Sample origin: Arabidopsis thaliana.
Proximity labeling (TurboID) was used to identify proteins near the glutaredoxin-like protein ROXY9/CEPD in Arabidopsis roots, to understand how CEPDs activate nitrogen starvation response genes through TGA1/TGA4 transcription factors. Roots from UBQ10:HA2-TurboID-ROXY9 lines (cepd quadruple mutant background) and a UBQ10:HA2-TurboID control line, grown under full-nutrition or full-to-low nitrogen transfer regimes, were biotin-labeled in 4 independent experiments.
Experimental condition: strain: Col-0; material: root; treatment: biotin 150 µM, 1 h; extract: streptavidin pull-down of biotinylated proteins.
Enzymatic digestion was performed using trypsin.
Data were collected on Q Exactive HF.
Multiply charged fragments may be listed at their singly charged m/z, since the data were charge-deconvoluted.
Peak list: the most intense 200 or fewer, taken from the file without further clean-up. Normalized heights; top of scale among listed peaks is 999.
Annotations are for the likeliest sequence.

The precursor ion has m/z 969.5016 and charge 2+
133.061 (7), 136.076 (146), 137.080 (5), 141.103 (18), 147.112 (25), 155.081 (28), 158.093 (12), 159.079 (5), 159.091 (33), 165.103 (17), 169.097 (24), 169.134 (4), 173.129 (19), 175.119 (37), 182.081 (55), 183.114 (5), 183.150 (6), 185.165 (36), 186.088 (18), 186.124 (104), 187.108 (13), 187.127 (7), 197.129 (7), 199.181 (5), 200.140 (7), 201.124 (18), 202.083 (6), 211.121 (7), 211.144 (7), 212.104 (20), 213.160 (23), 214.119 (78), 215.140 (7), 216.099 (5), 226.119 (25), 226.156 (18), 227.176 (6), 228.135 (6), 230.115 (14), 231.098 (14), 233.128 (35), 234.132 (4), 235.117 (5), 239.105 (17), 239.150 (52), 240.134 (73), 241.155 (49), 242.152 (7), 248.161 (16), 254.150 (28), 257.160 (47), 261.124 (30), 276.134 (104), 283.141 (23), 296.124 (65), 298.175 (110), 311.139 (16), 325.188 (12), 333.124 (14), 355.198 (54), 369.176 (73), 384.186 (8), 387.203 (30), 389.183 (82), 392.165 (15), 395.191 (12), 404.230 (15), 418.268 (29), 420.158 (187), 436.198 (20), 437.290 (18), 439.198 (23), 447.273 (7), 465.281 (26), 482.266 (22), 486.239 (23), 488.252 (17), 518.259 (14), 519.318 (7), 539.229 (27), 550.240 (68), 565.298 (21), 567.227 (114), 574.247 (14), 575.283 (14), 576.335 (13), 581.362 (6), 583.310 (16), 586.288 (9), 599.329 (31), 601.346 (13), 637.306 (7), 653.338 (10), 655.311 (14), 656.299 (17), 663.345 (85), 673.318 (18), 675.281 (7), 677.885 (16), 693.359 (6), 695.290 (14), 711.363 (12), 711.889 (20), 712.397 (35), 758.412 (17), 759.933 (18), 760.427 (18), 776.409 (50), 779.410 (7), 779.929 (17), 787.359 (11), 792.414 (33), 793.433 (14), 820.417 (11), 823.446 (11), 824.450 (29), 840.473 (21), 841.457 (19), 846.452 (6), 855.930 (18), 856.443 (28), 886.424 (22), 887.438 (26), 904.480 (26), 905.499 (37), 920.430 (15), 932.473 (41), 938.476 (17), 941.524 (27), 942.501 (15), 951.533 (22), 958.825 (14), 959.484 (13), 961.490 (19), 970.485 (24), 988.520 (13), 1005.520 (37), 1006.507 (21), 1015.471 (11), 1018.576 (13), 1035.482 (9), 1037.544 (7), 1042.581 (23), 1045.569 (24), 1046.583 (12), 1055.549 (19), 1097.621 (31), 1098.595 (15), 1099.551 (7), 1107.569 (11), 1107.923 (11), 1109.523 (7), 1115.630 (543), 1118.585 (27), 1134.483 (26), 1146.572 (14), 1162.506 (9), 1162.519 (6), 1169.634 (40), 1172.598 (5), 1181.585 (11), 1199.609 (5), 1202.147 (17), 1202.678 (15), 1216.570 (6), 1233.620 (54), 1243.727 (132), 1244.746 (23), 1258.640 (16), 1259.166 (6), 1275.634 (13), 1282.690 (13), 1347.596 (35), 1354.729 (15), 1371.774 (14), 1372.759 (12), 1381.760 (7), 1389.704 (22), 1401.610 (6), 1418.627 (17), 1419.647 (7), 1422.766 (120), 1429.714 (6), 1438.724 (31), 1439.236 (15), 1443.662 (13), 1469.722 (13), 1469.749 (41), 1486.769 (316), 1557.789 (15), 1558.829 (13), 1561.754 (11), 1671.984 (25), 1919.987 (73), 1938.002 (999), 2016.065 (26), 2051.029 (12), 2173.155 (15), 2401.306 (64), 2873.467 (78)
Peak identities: 147.112 y1 | 248.161 y2 | 418.268 y4 | 519.318 y5 | 576.335 y6 | 792.414 y8 | 905.499 y9 | 1018.576 y10 | 1115.630 y11 | 1243.727 y12 | 1371.774 y13 | 759.933 y14(2+) | 841.457 y15(2+) | 420.158 b3 | 567.227 b4 | 695.290 b5 | 920.430 b7 | 1275.634 b10 | 1097.621 y11-H2O | 1098.595 y11-NH3 | 677.885 y13-NH3(2+) | 565.298 b9-NH3(2+) | 1258.640 b10-NH3 | 673.318 b11-NH3(2+) | 887.438 b16-H2O(2+) | 392.165 a3 | 539.229 a4 | 1938.002 precursor | 404.230 int. FQK | 439.198 int. YFQ | 136.076 imm(Y) | 137.080 imm(Y) isotope
Peptide call: C(pyrocam)LYFQKPLLESGTLGTK
Match probability: 0.75
Alternatives: none found
Measured neutral mass: 1936.989 Da